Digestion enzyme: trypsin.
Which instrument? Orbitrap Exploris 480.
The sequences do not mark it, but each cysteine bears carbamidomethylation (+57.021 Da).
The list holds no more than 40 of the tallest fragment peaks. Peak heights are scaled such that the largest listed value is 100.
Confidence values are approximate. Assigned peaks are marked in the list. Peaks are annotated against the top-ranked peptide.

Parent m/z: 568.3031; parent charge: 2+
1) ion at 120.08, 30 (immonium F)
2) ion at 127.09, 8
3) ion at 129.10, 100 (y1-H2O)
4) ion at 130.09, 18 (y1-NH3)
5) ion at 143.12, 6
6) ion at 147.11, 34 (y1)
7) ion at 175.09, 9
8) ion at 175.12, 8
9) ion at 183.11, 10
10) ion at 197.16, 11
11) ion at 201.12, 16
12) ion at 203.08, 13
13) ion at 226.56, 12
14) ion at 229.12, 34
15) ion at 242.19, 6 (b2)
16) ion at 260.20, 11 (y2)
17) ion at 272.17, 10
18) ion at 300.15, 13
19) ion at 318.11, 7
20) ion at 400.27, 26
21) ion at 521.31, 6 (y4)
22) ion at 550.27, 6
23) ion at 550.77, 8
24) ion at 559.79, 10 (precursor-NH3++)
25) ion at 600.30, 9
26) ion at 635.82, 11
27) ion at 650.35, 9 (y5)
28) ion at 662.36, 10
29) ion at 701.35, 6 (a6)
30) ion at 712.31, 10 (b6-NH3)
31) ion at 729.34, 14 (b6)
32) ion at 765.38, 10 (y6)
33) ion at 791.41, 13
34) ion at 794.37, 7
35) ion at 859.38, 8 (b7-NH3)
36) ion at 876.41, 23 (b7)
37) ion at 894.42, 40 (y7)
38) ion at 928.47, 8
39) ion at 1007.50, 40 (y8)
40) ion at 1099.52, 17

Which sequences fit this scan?
* KLEDENFLK (0.99)

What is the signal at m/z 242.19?
m/z 242.19 is labelled b2, which refers to the first 2 residues (KL), charge 1+.